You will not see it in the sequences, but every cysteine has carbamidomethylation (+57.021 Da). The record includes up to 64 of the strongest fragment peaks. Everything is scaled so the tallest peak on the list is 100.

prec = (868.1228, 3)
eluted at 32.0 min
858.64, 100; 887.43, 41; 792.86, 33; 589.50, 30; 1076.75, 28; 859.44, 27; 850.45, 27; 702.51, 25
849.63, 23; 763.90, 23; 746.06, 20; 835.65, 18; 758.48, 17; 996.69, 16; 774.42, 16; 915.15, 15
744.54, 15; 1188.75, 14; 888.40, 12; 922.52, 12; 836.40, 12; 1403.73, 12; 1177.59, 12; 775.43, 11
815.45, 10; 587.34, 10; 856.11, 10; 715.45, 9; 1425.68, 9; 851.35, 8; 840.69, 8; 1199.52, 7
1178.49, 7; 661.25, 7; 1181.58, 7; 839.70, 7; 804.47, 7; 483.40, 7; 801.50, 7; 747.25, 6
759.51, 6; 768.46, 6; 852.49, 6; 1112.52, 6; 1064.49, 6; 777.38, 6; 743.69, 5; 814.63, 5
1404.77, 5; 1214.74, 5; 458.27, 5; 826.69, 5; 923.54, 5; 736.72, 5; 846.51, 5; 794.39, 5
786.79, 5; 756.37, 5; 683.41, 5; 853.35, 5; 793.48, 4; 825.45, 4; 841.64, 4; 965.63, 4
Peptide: LISHCYIPQSPEPDLHKEALVR, probability 99%
Elemental formula: C116H184N32O34S
Monoisotopic mass: 2601.3373 Da
Mass error: +3.5 ppm
Bonds covered: 14 of 21
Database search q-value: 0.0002
Observed mass: 2601.347 Da
Order taken from the database: P8-Q9, P11-E12, P13-D14, L15-H16, A19-V21
Assignments: 458.27 y4 | 483.40 y8^2 | 587.34 y5 | 589.50 y10^2 | 702.51 y12^2 | 715.45 y6 | 746.06 y13^2 | 756.37 b6-H2O | 763.90 y19^3 | 774.42 b6 | 792.86 y20^3 | 849.63 y15-H2O^2 | 858.64 y15^2 | 887.43 b7 | 888.40 b7+i | 915.15 y16^2 | 965.63 y8 | 996.69 y17^2 | 1076.75 y18^2 | 1112.52 b9 | 1177.59 y10 | 1178.49 y10+i | 1181.58 b10-H2O | 1188.75 y20^2 | 1199.52 b10 | 1214.74 b21^2 | 1403.73 y12 | 1404.77 y12+i | 1425.68 b12

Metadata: Tandem mass spectra were obtained on Orbitrap Fusion ETD by means of CID fragmentation. MS2 resolution: low (0.5 m/z tolerance). Material: synthetic peptides.